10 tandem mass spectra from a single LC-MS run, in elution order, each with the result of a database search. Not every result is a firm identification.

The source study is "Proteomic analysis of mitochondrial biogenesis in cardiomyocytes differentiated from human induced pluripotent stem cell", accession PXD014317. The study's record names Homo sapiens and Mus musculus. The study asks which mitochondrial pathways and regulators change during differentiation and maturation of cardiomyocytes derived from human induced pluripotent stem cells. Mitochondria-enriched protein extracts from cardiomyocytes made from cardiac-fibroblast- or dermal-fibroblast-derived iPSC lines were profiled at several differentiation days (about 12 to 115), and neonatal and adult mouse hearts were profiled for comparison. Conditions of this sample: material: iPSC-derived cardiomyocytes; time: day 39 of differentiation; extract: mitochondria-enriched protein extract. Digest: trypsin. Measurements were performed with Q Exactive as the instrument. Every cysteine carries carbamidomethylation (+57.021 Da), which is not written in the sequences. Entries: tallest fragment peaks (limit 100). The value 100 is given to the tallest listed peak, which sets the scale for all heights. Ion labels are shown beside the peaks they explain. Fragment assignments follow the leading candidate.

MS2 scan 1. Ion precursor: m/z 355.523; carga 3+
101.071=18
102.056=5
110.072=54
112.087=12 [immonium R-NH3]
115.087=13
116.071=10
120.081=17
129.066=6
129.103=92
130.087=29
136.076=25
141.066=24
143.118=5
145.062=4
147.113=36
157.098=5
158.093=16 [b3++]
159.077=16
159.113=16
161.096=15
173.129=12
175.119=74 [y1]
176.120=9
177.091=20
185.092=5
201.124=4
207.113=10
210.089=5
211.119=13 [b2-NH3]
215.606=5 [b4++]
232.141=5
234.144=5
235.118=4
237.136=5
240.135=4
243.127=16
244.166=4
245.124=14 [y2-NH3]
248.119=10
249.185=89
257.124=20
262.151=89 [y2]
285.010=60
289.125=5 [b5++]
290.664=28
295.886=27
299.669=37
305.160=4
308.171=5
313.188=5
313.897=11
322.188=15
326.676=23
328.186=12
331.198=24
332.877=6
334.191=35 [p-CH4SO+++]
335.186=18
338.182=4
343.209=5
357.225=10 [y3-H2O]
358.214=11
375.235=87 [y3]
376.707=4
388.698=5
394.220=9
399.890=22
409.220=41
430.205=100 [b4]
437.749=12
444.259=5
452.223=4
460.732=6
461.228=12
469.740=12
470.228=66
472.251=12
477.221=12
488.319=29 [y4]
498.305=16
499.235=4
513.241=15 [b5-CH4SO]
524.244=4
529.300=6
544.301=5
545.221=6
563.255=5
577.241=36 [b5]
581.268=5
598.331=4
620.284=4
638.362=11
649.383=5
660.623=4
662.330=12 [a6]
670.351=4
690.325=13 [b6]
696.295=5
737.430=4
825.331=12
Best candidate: ARSDM(ox)LLSR
Estimated confidence: high
Alternative assignments: none

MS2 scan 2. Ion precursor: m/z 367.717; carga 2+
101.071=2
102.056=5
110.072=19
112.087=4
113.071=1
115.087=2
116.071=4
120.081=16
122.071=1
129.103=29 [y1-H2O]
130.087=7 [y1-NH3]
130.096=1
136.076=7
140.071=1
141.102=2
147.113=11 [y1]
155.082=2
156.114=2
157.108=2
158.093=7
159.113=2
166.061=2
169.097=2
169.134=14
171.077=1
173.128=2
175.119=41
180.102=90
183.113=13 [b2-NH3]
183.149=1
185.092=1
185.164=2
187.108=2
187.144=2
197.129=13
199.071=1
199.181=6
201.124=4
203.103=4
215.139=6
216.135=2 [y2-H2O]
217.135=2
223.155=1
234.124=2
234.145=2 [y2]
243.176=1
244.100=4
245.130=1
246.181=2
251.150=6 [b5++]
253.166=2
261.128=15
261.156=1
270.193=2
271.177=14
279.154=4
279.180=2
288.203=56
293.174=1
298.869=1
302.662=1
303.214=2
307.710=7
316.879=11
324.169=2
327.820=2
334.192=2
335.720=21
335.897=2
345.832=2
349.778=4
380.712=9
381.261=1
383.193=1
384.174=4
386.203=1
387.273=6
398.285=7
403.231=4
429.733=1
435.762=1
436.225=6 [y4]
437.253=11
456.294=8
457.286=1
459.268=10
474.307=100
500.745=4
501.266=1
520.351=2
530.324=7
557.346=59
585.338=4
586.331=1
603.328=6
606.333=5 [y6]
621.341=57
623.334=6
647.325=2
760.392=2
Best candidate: KAVAMSK
Estimated confidence: very low
Alternative assignments: none

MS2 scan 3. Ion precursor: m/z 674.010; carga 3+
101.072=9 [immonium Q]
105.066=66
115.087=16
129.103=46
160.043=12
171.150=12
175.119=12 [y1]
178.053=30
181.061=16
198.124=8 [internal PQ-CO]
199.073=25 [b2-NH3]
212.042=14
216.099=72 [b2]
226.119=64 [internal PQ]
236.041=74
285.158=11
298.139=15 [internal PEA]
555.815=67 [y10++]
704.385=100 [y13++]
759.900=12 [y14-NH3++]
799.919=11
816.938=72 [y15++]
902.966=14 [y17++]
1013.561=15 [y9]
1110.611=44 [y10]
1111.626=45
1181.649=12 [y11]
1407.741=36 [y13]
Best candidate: SQGDPQPEAPPKGDVQTIR
Estimated confidence: fairly high
Alternative assignments: none

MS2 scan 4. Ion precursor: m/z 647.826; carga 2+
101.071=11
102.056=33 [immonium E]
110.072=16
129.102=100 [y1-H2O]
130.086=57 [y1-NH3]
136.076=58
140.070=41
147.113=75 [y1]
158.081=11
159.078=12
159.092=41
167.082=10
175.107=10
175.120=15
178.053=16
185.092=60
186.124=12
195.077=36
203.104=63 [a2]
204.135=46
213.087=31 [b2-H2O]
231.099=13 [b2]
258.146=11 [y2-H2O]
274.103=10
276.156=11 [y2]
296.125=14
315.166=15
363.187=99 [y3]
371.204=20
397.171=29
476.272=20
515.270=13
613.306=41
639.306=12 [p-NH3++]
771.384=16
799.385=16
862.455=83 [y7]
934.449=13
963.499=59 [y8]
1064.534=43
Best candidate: TETTTEIRSEK
Estimated confidence: fairly high
Alternative assignments: none

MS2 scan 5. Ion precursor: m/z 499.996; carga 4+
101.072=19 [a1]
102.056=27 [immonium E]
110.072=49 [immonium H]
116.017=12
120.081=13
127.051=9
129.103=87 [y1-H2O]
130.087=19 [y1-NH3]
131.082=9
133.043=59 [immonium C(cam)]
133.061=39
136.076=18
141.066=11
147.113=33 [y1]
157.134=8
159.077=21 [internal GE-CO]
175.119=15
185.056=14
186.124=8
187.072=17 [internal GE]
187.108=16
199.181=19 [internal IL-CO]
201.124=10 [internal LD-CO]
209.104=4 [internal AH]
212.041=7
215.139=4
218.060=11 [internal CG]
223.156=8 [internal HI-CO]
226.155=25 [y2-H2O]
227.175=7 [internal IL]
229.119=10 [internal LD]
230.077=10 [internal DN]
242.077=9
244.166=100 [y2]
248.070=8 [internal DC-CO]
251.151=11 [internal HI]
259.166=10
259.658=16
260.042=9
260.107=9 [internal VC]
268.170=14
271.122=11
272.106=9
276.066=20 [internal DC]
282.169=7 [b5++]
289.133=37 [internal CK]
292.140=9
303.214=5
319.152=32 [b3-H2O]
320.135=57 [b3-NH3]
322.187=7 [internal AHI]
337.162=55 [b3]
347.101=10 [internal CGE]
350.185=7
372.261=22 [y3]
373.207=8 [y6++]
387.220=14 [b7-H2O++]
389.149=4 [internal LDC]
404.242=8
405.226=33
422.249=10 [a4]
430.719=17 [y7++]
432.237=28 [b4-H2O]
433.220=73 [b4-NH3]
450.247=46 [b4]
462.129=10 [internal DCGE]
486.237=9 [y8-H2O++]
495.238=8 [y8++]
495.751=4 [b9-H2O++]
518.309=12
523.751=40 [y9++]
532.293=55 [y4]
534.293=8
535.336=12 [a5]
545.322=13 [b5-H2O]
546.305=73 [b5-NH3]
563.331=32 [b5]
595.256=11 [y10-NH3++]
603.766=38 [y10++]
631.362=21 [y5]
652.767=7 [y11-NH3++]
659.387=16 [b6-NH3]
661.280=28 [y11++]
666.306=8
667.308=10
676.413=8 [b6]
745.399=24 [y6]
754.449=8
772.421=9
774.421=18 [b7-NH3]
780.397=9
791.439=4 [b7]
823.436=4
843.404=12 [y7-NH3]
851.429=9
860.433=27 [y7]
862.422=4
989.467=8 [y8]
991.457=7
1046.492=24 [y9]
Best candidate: QAHILLDCGEDNVCKPK
Estimated confidence: high
Alternative assignments: none

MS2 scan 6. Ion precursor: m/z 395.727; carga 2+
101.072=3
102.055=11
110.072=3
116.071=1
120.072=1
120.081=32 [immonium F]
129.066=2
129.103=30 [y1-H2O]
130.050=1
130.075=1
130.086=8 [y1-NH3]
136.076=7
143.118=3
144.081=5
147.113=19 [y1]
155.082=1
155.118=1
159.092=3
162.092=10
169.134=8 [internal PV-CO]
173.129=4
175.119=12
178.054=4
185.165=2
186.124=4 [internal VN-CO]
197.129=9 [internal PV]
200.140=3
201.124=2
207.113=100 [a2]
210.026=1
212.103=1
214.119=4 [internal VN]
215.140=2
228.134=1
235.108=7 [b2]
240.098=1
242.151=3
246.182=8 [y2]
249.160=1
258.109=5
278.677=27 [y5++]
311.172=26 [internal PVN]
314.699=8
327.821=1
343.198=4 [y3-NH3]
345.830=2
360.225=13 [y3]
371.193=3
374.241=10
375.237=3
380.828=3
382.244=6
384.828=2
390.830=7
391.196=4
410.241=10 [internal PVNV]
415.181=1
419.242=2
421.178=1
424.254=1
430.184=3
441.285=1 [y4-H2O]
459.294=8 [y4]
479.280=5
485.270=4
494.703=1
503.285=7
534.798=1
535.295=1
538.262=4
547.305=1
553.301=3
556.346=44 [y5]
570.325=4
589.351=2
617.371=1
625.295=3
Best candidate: SFPVNVK
Estimated confidence: high
Alternative assignments: none

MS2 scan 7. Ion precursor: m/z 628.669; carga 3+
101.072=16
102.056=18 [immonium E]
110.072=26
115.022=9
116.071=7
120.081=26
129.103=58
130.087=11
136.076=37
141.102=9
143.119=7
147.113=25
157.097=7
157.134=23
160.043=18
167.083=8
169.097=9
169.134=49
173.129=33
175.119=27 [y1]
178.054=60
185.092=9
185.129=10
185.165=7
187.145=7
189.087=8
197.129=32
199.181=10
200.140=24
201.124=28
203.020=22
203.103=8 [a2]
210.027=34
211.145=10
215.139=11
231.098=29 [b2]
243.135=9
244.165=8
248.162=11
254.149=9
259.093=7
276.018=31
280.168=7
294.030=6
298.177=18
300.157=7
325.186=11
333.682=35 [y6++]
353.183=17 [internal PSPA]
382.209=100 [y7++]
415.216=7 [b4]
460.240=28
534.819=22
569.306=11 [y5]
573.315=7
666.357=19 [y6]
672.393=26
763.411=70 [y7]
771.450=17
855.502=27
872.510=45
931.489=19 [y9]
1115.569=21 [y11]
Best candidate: TELASAPVPSPAPPPEAPR
Estimated confidence: fairly high
Alternative assignments: none

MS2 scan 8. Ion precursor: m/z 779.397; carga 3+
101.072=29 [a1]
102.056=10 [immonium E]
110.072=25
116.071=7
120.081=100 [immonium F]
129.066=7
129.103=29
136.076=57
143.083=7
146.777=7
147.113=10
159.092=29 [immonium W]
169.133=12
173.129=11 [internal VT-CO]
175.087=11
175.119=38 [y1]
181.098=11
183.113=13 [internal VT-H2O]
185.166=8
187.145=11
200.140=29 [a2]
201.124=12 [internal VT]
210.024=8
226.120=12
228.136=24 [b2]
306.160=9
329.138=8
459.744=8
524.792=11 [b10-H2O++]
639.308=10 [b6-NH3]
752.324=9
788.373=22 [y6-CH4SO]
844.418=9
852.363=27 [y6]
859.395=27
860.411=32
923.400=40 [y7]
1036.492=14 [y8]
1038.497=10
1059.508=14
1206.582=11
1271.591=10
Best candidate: QVEGKNPVTIFSLATNEM(ox)WR
Estimated confidence: fairly high
Alternative assignments: none

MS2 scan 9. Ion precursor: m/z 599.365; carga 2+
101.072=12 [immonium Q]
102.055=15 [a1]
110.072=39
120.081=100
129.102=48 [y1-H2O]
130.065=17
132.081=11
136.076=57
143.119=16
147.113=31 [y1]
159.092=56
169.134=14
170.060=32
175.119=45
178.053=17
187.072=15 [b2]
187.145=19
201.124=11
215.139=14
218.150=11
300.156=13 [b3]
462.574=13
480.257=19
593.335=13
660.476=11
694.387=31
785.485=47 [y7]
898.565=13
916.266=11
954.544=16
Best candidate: EGLLGLQNLLK
Estimated confidence: medium
Alternative assignments: none

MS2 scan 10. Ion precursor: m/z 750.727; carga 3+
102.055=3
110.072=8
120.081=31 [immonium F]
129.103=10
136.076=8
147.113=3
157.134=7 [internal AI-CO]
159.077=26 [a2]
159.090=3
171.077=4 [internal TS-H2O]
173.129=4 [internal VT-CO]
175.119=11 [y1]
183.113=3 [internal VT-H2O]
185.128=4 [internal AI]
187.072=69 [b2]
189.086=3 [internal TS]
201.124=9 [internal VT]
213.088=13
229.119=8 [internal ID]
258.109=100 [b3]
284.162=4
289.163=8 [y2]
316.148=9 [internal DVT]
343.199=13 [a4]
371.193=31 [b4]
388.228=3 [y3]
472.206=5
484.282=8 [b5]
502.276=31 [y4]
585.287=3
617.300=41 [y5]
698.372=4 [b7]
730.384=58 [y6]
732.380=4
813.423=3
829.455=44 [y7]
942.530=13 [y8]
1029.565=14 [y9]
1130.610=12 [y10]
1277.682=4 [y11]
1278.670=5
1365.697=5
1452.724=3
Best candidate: DAAIIDVTSSFTSLVLDNVNR
Estimated confidence: high
Alternative assignments: none